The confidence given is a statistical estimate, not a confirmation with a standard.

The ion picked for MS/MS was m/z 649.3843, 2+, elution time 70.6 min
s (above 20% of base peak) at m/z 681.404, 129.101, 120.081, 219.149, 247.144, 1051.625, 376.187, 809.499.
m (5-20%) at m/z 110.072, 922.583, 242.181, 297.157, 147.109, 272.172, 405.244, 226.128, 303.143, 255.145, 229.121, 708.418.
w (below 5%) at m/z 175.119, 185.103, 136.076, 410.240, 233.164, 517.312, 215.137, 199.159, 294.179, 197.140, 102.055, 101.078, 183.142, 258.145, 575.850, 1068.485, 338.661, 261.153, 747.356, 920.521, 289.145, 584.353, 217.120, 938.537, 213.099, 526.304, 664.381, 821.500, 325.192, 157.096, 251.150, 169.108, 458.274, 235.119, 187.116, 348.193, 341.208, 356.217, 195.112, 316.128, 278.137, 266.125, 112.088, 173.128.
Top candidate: FVELKPAQLPR
Confidence: very high
PTMs: none
Backbone bonds with an ion: 8 of 10
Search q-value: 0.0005
Precursor neutral mass: 1296.754 Da
Order not fixed by the main ion series: A7-L9
Fragment ions:
102.055 immonium E
112.088 immonium R-NH3
120.081 immonium F
175.119 y1
219.149 a2
247.144 b2
255.145 y2-NH3
272.172 y2
297.157 internal PAQ
341.208 y6 2+
348.193 a3
376.187 b3
410.240 internal PAQL
517.312 y9-H2O 2+
575.850 y10 2+
584.353 y5
664.381 y6-NH3
681.404 y6
809.499 y7
922.583 y8
1051.625 y9

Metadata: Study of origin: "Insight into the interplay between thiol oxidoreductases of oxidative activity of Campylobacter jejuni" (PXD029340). Organism: Campylobacter jejuni subsp. jejuni 81116. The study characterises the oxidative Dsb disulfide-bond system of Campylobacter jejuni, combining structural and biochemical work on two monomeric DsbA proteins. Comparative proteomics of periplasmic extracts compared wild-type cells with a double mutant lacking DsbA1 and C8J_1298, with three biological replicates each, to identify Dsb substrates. Sample conditions: strain: 81116; genome: CP000814; material: cells; extract: periplasmic proteins (osmotic shock, TCA precipitation); medium: BHI with 5% fetal bovine serum; time: 16-18 h; setting: microaerobic, 37 °C. Protease for the digest: trypsin. Data were collected on Q Exactive.